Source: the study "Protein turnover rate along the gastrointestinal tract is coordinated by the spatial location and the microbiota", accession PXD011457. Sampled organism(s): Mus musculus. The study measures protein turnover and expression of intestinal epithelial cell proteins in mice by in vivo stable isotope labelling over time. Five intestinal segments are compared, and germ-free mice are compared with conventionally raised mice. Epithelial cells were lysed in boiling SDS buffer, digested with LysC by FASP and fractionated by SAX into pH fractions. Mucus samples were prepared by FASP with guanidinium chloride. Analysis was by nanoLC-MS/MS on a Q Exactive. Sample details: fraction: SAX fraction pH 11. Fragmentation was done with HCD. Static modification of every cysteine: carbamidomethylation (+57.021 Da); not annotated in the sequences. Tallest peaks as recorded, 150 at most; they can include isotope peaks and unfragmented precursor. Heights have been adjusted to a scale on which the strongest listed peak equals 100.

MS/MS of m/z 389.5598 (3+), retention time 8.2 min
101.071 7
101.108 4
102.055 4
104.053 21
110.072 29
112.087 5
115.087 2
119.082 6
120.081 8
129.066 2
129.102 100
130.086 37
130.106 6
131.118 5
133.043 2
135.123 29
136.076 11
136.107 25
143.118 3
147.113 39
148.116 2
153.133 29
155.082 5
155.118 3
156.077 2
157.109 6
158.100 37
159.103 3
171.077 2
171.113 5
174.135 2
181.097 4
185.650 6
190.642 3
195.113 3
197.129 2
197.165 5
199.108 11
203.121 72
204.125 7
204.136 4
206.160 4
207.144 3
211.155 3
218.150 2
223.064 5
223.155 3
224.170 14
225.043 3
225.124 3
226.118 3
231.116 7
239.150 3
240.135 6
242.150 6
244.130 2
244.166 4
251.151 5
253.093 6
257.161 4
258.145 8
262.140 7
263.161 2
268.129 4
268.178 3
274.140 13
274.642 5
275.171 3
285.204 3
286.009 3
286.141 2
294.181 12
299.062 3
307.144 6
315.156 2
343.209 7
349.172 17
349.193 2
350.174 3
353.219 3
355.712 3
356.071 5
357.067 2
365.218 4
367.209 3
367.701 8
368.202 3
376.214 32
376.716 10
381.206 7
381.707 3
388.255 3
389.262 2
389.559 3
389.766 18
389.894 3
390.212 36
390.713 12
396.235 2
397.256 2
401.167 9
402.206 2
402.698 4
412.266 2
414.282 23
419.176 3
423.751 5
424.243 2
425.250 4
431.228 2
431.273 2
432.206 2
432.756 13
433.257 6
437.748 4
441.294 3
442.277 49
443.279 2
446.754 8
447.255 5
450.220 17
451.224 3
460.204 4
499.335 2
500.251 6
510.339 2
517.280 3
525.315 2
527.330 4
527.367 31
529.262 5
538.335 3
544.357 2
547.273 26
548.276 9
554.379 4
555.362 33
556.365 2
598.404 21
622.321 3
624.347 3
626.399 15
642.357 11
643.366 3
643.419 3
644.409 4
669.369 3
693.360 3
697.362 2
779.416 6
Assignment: RKLEDHLQK
Confidence: 99%
Elemental formula: C50H87N17O15; Calculated mass: 1165.6568 Da; Share of listed intensity explained: 25%; Cleavages seen: 6 of 8; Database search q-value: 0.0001; Protein: Protein Hook homolog 2 (Hook2, Q7TMK6); Species: Mus musculus; Measured neutral mass: 1165.658 Da
Explained peaks: 147.113 y(1), 275.171 y(2), 525.315 y(4), 263.161 y(4)++, 285.204 b(2), 527.330 b(4), 642.357 b(5), 779.416 b(6), 446.754 b(7)++, 129.102 y(1)-H2O, 130.086 y(1)-NH3, 257.161 y(2)-H2O, 258.145 y(2)-NH3, 268.178 b(2)-NH3, 190.642 b(3)-H2O++, 624.347 b(5)-H2O, 381.206 b(6)-H2O++, 437.748 b(7)-H2O++, 499.335 a(4), 389.559 prec+++, 101.071 Imm-Q, 101.108 Imm-K, 102.055 Imm-E, 110.072 Imm-H, 112.087 Imm-R-NH3, 130.106 y(1)-H2O M+1, 148.116 y(1) M+1, 381.707 b(6)-H2O++ M+1, 389.894 prec+++ M+1, 447.255 b(7)++ M+1, 643.366 b(5) M+1